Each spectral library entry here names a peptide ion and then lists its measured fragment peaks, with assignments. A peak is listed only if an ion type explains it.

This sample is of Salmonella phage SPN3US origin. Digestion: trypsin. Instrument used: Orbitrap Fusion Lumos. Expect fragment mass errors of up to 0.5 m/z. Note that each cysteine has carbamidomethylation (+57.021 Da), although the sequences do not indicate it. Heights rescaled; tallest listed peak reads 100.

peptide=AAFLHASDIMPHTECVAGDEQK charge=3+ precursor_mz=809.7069
110.16 82% <imm. H>
120.15 95% <imm. F>
143.08 21% <b2>
147.09 55% <y1>
257.16 30% <y2-H2O>
275.15 29% <y2>
290.19 100% <b3>
375.28 20% <a4>
404.23 29% <y3>
540.28 47% <b5>
576.28 41% <y5>
637.41 30% <y11++ or b12-H2O++>
646.24 27% <b12++>
647.40 40% <y6>
686.19 79% <y12++>
746.34 94% <y7>
752.50 22% <b14-H2O++>
813.50 33% <b8>
906.33 24% <y8>
926.55 46% <b17++ or b9>
1057.55 23% <b10>
Est. probability: 0.99

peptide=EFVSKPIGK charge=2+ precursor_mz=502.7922
120.22 17% <imm. F>
129.21 44% <y1-H2O>
147.23 21% <y1>
186.18 13% <y2-H2O>
187.17 25% <y2-NH3>
204.28 42% <y2>
249.16 91% <a2>
259.13 17% <b2-H2O>
277.19 41% <b2>
315.33 15% <y6++>
358.27 9% <b3-H2O>
364.75 26% <y7++>
414.32 90% <y4>
415.27 13% <y4 isotope>
438.34 15% <y8++>
445.31 9% <b4-H2O>
493.91 100% <prec-H2O++>
542.41 22% <y5>
574.43 6% <b5-NH3>
611.49 12% <y6-H2O>
629.47 94% <y6>
630.39 7% <y6 isotope>
710.51 5% <y7-H2O>
728.51 67% <y7>
858.51 5% <b8>
Est. probability: 0.99

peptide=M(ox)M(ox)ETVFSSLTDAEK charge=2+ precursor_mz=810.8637
129.14 13% <y1-H2O>
147.09 12% <y1>
276.22 10% <y2>
295.09 49% <b2>
347.29 11% <y3>
424.17 25% <b3>
462.24 12% <y4>
507.16 22% <b4-H2O>
525.20 29% <b4>
563.30 18% <y5>
606.28 31% <b5-H2O>
624.24 15% <b5>
676.37 12% <y6>
763.38 17% <y7>
771.29 10% <b6>
802.20 68% <prec-H2O++>
850.48 42% <y8>
851.54 13% <y8 isotope>
997.54 100% <y9>
998.56 24% <y9 isotope>
1096.55 31% <y10>
1097.60 9% <y10 isotope>
1197.59 29% <y11>
1198.55 10% <y11 isotope>
1326.58 20% <y12>
Est. probability: 0.99

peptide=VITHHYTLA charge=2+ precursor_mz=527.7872
110.18 18% <imm. H>
136.10 19% <imm. Y>
185.21 100% <a2 or y2-H2O>
203.16 36% <y2>
213.22 25% <b2>
304.29 8% <y3>
426.78 34% <b7++>
451.33 8% <b4>
519.07 58% <prec-H2O++>
588.37 16% <b5>
604.33 13% <y5>
751.50 8% <b6>
824.47 9% <y7-H2O or a7>
834.52 28% <b7-H2O>
842.53 19% <y7>
843.57 6% <y7 isotope>
852.52 47% <b7>
955.60 6% <y8>
Est. probability: 0.99